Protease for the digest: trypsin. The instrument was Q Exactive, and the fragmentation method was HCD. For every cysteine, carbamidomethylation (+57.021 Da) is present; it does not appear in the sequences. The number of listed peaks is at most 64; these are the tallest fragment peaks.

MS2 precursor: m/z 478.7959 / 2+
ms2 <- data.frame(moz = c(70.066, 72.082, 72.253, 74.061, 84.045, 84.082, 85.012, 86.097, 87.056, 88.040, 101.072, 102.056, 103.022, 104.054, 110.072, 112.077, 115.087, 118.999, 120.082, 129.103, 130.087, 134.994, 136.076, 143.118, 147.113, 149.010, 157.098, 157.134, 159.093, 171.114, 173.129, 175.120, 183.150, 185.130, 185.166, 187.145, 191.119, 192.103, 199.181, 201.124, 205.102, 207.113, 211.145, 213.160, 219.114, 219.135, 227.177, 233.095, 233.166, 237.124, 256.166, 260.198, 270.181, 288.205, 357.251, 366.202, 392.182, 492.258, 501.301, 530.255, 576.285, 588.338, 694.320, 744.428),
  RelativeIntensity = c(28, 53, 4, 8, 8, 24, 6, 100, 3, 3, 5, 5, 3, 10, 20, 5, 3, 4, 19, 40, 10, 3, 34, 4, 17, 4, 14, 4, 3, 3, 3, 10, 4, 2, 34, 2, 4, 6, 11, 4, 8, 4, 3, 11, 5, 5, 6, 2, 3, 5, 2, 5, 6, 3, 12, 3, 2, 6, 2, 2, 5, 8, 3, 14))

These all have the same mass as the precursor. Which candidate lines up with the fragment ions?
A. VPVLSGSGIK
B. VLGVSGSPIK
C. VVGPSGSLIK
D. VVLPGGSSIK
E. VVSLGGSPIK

B, which is VLGVSGSPIK. Per candidate, the matched b and y ions number 2 for A, 8 for B, 3 for C, 2 for D and 4 for E.

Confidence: almost certain
Ion assignments:
* 147.113 = y1
* 260.198 = y2
* 357.251 = y3
* 501.301 = y5
* 588.338 = y6
* 744.428 = y8
* 213.160 = b2
* 270.181 = b3
* 129.103 = y1-H2O
* 130.087 = y1-NH3
* 185.166 = a2
* 143.118 = internal LG-CO
* 157.098 = internal GV
* 171.114 = internal LG
* 183.150 = internal PI-CO
* 211.145 = internal PI
* 70.066 = immonium P
* 72.082 = immonium V
* 84.082 = immonium K-NH3
* 86.097 = immonium L/I